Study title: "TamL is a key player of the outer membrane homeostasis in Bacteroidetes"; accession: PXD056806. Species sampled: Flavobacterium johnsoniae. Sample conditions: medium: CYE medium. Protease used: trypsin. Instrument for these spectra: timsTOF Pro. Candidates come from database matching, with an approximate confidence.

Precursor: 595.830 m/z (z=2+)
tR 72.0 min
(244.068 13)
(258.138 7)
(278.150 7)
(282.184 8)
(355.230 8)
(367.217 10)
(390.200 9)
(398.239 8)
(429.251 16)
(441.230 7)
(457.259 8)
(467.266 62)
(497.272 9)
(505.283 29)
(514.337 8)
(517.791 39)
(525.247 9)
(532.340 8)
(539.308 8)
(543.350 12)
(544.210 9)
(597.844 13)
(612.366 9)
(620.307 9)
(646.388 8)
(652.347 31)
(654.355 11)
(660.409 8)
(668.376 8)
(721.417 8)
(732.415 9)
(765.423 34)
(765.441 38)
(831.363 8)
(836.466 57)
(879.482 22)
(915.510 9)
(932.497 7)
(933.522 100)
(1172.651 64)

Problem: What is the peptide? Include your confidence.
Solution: GVTPALFINMK
Match confidence: 99%

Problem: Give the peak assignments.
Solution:
278.150,y2+
429.251,internal PALF
467.266,y8++
505.283,y4+
517.791,y9++
539.308,b6+
652.347,y5+
668.376,b7-H2O+
765.441,y6+
836.466,y7+
933.522,y8+

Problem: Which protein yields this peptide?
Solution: Outer membrane protein beta-barrel domain-containing protein (SAMN05444388_101417, O30488), residues 139 to 149 (other genes whose proteins hold it: 1).

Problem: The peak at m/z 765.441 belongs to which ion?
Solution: The ion observed at m/z 765.441 is y6+. It represents the last 6 residues (LFINMK), charge 1+.

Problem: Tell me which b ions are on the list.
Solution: b6.